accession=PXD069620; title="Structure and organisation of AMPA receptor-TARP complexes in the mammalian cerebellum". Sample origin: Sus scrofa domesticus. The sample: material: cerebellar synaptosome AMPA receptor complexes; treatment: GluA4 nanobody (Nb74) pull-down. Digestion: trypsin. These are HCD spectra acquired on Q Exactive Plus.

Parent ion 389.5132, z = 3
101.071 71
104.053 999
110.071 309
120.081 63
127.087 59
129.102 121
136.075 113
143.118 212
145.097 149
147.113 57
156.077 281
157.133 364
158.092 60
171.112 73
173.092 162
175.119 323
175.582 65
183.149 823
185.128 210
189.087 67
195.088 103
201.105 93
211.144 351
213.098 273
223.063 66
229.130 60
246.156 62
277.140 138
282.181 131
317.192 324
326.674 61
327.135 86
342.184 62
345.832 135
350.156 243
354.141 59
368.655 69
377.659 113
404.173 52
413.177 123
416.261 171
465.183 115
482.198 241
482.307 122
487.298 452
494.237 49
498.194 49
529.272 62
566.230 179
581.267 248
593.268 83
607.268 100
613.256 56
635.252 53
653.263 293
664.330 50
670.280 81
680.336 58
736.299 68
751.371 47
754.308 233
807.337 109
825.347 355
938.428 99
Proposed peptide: MPLATSTDHGH
ID confidence: 99%
Not ruled out: none close
Mods: none; Chemical formula: C48H75N15O17S; Calculated monoisotopic mass: 1165.5186 Da; Matched intensity: 65%; Bonds covered: 10 of 10; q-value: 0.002; Termini: one end was not made by the enzyme
Assignments: 156.077: y1 | 213.098: y2 | 350.156: y3 | 175.582: y3 2+ | 465.183: y4 | 566.230: y5 | 653.263: y6 | 327.135: y6 2+ | 754.308: y7 | 377.659: y7 2+ | 825.347: y8 | 413.177: y8 2+ | 938.428: y9 | 345.832: y10 3+ | 342.184: b3 | 195.088: y2-H2O | 635.252: y6-H2O | 736.299: y7-H2O | 368.655: y7-H2O 2+ | 807.337: y8-H2O | 404.173: y8-H2O 2+ | 201.105: a2 | 145.097: internal-AT-CO | 157.133: internal-LA-CO | 173.092: internal-AT | 183.149: internal-PL-CO | 185.128: internal-LA | 189.087: internal-TS | 211.144: internal-PL | 282.181: internal-PLA | 354.141: internal-TDH | 104.053: imm. M | 110.071: imm. H